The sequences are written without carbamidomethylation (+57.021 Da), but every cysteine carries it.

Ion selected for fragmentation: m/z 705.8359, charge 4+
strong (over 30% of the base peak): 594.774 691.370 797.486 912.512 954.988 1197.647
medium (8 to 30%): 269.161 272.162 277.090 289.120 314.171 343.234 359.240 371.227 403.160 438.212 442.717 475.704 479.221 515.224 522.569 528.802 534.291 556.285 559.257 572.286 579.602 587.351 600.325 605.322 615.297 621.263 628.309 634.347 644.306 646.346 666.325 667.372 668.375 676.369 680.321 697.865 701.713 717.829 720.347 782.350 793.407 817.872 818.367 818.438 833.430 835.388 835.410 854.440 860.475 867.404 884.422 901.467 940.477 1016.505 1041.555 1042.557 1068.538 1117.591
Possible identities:
1. SIHPHPTMSEAVM(ox)EAVADAYGEVIHL (90%)
Molecular formula: C123H190N32O40S2
Calculated mass: 2819.3259 Da
Order not fixed by the main ion series: S1-H5, P6-E10, A19-Y20, G21-I24, H25-L26
Ions assigned:
y_2 269.16
y_6 667.37
y_8 901.47
y_9 1016.51
b_5 572.29
b_10++ 559.26
b_11++ 594.77
b_12++ 644.31
b_13++ 717.83
b_14++ 782.35
b_15++ 817.87
b_16++ 867.40
b_15++ 13C 818.37

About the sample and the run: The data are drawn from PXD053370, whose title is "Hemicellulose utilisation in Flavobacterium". Sample from Flavobacterium sp. F52. Recorded for this sample: strain: DSM2064 (UW101); material: whole cells; medium: minimal A medium with glucose. The peptides result from digestion with trypsin. MS used: Orbitrap Fusion.